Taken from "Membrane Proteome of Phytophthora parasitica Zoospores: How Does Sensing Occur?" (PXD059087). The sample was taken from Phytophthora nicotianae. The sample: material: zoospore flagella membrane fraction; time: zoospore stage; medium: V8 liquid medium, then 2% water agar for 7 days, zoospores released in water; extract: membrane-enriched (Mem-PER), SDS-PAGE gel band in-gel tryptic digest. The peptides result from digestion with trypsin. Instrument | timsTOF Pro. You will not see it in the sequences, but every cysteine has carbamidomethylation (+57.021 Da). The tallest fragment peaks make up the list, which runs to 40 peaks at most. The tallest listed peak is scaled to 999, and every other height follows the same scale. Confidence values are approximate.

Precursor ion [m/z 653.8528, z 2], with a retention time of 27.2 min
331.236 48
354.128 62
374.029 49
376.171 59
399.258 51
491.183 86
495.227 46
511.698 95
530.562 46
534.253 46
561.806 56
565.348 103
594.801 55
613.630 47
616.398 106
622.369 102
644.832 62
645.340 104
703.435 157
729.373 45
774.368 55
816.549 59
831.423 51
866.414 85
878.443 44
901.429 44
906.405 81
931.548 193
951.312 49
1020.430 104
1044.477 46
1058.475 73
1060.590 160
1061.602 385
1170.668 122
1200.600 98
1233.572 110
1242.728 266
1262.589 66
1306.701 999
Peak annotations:
331.24  y3
616.40  y6
703.44  y7
931.55  y9
1060.59  y10
491.18  b4
645.34  p-NH3++
1306.70  p
399.26  int. TIAI
Proposed sequence: M(+15.99)VQ(+0.98)DLSTIAIAK, confident
Modified residues: oxidation on M1 and deamidation on Q3 | Formula: C56H99N13O20S | Share of listed intensity explained: 42% | Bonds covered: 6 of 11 | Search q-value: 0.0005